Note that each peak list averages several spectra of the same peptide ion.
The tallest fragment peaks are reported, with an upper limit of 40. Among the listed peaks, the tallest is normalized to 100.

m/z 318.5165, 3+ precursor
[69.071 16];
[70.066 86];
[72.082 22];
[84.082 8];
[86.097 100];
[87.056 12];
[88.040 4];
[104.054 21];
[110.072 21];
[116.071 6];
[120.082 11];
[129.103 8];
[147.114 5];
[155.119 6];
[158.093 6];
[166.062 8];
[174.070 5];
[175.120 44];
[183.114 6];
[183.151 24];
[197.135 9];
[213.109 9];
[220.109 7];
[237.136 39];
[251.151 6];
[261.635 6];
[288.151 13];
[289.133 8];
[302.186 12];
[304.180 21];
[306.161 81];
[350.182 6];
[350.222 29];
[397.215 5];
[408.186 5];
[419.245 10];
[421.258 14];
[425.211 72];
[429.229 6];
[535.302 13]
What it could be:
- VHLANIMR | confident
PTMs: none
Calculated mass: 952.5277 Da
Share of listed intensity explained: 55%
From protein: Bifunctional (p)ppGpp synthase/hydrolase SpoT (spoT, P0AG24)
Position in protein: 679-686
Annotation: [(86.097, "imm(L/I)"), (306.161, "y2"), (175.120, "y1"), (237.136, "b2"), (350.222, "b3"), (72.082, "imm(V)"), (104.054, "imm(M)"), (110.072, "imm(H)"), (421.258, "b4"), (288.151, "y2-H2O"), (535.302, "b5"), (87.056, "imm(N)"), (419.245, "y3"), (289.133, "y2-NH3"), (158.093, "y1-NH3"), (251.151, "internal HL")]

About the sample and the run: The sample under study is from Escherichia coli. Fragmentation used: HCD.